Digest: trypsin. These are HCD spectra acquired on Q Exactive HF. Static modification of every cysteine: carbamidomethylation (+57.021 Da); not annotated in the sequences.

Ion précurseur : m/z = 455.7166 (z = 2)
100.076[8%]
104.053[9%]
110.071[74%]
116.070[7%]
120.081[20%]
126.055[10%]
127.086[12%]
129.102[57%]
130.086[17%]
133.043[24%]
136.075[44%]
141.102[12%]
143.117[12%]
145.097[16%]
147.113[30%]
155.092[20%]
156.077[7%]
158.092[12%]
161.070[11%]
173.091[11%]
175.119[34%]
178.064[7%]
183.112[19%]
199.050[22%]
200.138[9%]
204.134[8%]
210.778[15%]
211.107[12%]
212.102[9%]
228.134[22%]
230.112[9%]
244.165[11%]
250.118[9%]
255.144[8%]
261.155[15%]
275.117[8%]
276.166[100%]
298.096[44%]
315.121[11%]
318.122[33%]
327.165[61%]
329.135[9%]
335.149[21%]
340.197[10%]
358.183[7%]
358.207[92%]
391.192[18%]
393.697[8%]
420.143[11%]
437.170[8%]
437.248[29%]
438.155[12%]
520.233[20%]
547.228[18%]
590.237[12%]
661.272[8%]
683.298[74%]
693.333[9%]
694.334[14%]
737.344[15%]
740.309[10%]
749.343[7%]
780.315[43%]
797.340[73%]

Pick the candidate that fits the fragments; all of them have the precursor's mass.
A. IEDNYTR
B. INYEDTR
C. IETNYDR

B; INYEDTR.

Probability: 99%
Marked peaks:
136.075,imm(Y)
158.092,y1-NH3
175.119,y1
200.138,a2
211.107,b2-NH3
228.134,b2
276.166,y2
391.192,b3
520.233,b4
683.298,y5
780.315,y6-NH3
797.340,y6